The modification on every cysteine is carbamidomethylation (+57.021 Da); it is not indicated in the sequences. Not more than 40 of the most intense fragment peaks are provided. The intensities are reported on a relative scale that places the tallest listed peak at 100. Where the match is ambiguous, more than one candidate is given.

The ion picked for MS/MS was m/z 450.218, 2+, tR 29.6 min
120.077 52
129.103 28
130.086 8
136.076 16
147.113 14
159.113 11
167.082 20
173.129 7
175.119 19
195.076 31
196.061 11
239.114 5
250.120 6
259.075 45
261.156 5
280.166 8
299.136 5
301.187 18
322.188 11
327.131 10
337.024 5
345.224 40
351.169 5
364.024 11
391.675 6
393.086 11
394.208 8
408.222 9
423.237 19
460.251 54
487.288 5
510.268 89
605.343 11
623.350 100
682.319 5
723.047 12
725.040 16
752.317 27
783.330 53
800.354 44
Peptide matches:
1) EM[+15.9949]LSTFR | 99%
PTMs: oxidation on M2
Theoretical neutral mass: 898.4219 Da
Intensity explained: 34%
Bond coverage: 5 of 6
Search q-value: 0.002
Order not fixed by the main ion series: E1-M2
What each peak is: {"y1": 175.119, "b2-H2O": 259.075, "y2": 322.188, "y3": 423.237, "y4": 510.268, "y5-H2O": 605.343, "y5": 623.350}

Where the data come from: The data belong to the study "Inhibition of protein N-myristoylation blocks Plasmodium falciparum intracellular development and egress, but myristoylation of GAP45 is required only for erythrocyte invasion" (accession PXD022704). The sample was obtained from Plasmodium falciparum 3D7. Conditions of this sample: strain: 3D7; material: schizont-stage parasites (saponin-lysed infected erythrocytes); treatment: vehicle (DMSO); time: 11 hours labelling, 34 to 45 hours post-invasion; medium: RPMI 1640 with Albumax II; extract: YnMyr-labelled proteins, neutravidin enriched. Proteolysis was carried out with trypsin. The mass spectrometer used for acquisition was Q Exactive.